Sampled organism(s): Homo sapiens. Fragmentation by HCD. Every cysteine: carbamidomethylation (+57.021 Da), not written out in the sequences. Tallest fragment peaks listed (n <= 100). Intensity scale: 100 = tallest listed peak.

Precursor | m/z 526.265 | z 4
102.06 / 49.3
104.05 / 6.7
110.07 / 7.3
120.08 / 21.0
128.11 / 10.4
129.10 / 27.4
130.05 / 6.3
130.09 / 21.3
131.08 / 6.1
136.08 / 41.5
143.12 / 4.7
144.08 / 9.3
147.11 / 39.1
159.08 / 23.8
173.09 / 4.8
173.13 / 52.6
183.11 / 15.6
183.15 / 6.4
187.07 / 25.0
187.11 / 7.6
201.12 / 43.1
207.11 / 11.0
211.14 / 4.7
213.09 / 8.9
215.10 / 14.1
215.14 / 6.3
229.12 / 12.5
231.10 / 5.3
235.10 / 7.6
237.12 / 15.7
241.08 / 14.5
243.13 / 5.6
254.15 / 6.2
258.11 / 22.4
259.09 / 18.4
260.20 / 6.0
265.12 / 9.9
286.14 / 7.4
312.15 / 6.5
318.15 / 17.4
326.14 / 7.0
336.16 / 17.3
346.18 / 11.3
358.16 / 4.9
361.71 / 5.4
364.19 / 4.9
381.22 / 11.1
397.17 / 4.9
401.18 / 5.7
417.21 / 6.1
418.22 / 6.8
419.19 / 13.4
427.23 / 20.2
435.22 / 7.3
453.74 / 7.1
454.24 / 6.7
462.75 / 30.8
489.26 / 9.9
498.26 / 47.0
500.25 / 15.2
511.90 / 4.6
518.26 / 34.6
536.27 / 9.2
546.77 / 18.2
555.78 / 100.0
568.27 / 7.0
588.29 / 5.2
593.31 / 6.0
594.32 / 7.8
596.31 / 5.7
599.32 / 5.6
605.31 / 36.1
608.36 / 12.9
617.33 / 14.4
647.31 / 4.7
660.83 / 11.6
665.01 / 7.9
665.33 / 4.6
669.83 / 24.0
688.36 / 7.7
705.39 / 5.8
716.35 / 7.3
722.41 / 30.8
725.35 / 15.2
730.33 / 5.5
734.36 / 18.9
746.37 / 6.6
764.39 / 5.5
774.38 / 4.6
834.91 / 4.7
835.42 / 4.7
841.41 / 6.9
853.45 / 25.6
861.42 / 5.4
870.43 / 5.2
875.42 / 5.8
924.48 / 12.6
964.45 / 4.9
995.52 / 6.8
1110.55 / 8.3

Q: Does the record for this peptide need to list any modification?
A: No, none to report.

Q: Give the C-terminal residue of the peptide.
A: It is lysine (K).

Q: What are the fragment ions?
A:
| m/z | ion |
|---|---|
| 147.11 | y1 +K |
| 381.22 | y3 +PH |
| 608.36 | y5 +AR |
| 722.41 | y6 +N |
| 361.71 | y6++ |
| 853.45 | y7 +M |
| 427.23 | y7++ |
| 924.48 | y8 +A |
| 462.75 | y8++ |
| 995.52 | y9 +A |
| 498.26 | y9++ |
| 1110.55 | y10 +D |
| 555.78 | y10++ |
| 605.31 | y11++ +V |
| 669.83 | y12++ +E |
| 734.36 | y13++ +E |
| 201.12 | b2 +VT |
| 364.19 | b3 +Y |
| 435.22 | b4 +A |
| 536.27 | b5 +T |
| 764.39 | b7 +VE |
| 861.42 | b16++ |
| 129.10 | y1-H2O |
| 130.09 | y1-NH3 |
| 705.39 | y6-NH3 |
| 454.24 | y8-NH3++ |
| 546.77 | y10-H2O++ |
| 596.31 | y11-H2O++ |
| 660.83 | y12-H2O++ |
| 725.35 | y13-H2O++ |
| 183.11 | b2-H2O |
| 346.18 | b3-H2O |
| 417.21 | b4-H2O |
| 518.26 | b5-H2O |
| 617.33 | b6-H2O |
| 746.37 | b7-H2O |
| 875.42 | b8-H2O |
| 173.13 | a2 |
| 159.08 | internal DA-CO |
| 173.09 | internal AT |
| 187.07 | internal DA |
| 187.11 | internal VD-CO |
| 215.10 | internal VD |
| 229.12 | internal VE |
| 231.10 | internal EE-CO |
| 237.12 | internal TY-CO |
| 241.08 | internal EE-H2O |
| 258.11 | internal DAA |
| 259.09 | internal EE |
| 265.12 | internal TY |
| 286.14 | internal VDA |
| 318.15 | internal TYA-H2O |
| 336.16 | internal TYA |
| 358.16 | internal VEE |
| 102.06 | imm E |
| 104.05 | imm M |
| 110.07 | imm H |
| 136.08 | imm Y |

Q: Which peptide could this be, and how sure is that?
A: VTYATVEEVDAAMNARPHK
Confidence: 0.99

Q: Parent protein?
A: Heterogeneous nuclear ribonucleoprotein A1 (HNRNPA1, P09651), residues 60 to 78 (other genes whose proteins hold it: 1).